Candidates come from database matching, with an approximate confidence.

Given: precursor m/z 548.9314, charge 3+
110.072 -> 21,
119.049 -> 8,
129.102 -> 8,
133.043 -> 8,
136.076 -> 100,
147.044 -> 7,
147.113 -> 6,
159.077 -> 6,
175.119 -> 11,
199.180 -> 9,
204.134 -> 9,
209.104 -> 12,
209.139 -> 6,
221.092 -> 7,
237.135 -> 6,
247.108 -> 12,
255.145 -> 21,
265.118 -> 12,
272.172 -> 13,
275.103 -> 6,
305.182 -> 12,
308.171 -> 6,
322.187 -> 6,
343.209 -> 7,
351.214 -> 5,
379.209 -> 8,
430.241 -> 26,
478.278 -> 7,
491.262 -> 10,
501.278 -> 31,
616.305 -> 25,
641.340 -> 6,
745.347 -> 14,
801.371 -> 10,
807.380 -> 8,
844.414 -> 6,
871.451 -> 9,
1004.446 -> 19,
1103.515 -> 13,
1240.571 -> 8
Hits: {"YGIAHVC(cam)VEDASAPR": 0.99}
PTMs: carbamidomethylation on C7; Molecular formula: C70H109N21O23S; Monoisotopic mass: 1643.7726 Da; Explained intensity: 76%; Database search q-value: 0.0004; Precursor neutral mass: 1643.772 Da; Stretches of unproven order: Y1-G2, I3-A4
Labelled peaks:
immonium Y 136.076
y5 501.278
y4 430.241
y6 616.305
y2-NH3 255.145
immonium H 110.072
y9 1004.446
y7 745.347
y2 272.172
y10 1103.515
AH internal 209.104
y1 175.119
b7 801.371
immonium C(cam) 133.043
y11 1240.571
GIAH internal 379.209
y3 343.209
b2 221.092
b6 641.340
AHV internal 308.171
y8 844.414
IAH internal 322.187
HV internal 237.135
HV-CO internal 209.139
AS internal 159.077

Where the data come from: Species in the dataset: Spodoptera frugiperda and Trichoplusia ni. The sample: strain: Sf21; material: cells; extract: tryptic peptides, high pH reversed-phase prefractionated; method: MaxQuant Andromeda peak list, HCD FTMS. The digest was prepared with trypsin. Charge deconvolution was applied to those fragments whose charge was readable.